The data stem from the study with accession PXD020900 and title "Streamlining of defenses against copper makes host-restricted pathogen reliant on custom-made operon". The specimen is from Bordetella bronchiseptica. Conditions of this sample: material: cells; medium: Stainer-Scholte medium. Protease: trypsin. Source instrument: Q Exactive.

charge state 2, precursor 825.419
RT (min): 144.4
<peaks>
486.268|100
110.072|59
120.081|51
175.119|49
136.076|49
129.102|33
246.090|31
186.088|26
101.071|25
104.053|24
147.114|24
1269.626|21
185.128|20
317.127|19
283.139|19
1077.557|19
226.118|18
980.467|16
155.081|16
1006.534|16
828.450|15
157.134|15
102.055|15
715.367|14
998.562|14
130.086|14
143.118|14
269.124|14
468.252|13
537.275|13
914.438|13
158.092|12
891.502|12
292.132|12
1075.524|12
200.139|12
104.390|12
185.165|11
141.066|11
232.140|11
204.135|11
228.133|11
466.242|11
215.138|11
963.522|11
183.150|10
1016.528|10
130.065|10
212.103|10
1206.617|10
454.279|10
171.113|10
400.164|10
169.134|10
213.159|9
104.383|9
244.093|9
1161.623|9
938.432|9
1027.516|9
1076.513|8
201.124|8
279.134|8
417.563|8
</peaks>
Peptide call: MNATAYGLLTQPGQGK
Probability correct: 99%
Runners-up: n/a
Modified residues: none
Calculated monoisotopic mass: 1648.8243 Da
Explained intensity: 37%
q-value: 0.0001
From protein: Cyclic pyranopterin monophosphate synthase (moaC, Q7WMR0)
Taxon: Bordetella bronchiseptica
Neutral mass: 1648.823 Da
Order not shown by the fragments: M1-N2, T4-A5, G7-L8, T10-Q11, P12-Q14
Peaks accounted for: 486.268: y5, 136.076: imm. Y, 129.102: y1-H2O, 246.090: b2, 101.071: imm. Q, 104.053: imm. M, 147.114: y1, 317.127: b3, 283.139: QPG internal, 828.450: y8, 715.367: y7, 998.562: y10, 130.086: y1-NH3, 204.135: y2, 400.164: b4-H2O, 1161.623: y11
Likely co-fragmented peptide: ALANGM[Oxidation]ADLQLAQYR [z=2] - 175.119: y1, 185.128: b2, 466.242: y3, 537.275: y4, 891.502: y7, 1006.534: y8